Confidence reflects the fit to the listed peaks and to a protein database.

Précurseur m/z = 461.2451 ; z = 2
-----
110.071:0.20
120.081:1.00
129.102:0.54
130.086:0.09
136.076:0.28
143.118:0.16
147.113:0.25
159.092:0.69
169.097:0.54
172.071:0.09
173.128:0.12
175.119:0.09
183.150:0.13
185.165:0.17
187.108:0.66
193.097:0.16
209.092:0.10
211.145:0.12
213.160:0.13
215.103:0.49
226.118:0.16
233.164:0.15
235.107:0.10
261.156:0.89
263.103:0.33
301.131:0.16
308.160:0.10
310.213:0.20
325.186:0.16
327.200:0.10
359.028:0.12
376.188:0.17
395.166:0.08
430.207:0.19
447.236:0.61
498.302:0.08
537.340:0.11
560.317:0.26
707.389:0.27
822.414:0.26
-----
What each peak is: 147.11: y(1) +K | 261.16: y(2) +N | 447.24: y(3) +W | 560.32: y(4) +L | 707.39: y(5) +F | 822.41: y(6) +D | 215.10: b(2) +VD | 129.10: y(1)-H2O | 130.09: y(1)-NH3 | 430.21: y(3)-NH3 | 187.11: a(2) | 235.11: DF-CO internal | 263.10: DF internal | 301.13: WN internal | 376.19: DFL internal | 120.08: imm(F) | 159.09: imm(W)
Hits:
- VDFLWNK (prob. 99%)
Modified residues: none; Calculated mass: 920.4756 Da; Bonds covered: 6 of 6; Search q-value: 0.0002; Protein's organism: Bacillus subtilis; Measured neutral mass: 920.476 Da

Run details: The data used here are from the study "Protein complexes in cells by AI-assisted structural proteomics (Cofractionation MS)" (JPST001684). This one is from Bacillus subtilis subsp. subtilis str. 168. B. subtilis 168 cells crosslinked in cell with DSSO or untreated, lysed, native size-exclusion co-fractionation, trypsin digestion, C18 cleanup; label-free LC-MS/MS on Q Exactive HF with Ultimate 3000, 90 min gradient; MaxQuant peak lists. Experimental condition: strain: 168. The digest was prepared with trypsin.